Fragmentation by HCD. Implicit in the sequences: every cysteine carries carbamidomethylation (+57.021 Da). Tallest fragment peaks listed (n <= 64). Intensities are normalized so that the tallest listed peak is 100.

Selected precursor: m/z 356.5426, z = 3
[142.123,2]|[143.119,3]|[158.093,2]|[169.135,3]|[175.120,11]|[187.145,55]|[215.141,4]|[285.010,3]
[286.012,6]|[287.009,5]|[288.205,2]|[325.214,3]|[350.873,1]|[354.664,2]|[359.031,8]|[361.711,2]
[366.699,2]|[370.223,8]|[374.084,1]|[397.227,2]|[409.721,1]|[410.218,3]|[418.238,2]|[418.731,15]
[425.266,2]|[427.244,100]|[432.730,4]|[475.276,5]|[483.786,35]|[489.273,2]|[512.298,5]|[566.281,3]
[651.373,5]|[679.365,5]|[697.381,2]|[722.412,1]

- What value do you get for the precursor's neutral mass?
  1066.606 Da, from (m/z − 1.00728) × 3.

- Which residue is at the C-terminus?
  Arginine [R].

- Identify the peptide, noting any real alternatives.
  TLNARSHLR, 0.99

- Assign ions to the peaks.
  158.093 (y1-NH3+) | 175.120 (y1+) | 187.145 (a2+) | 215.141 (b2+) | 288.205 (y2+) | 361.711 (y6-NH3++) | 370.223 (y6++) | 418.238 (y7-H2O++) | 418.731 (y7-NH3++) | 425.266 (y3+) | 427.244 (y7++) | 475.276 (y8-NH3++) | 483.786 (y8++) | 512.298 (y4+) | 651.373 (y5-NH3+) | 722.412 (y6-NH3+)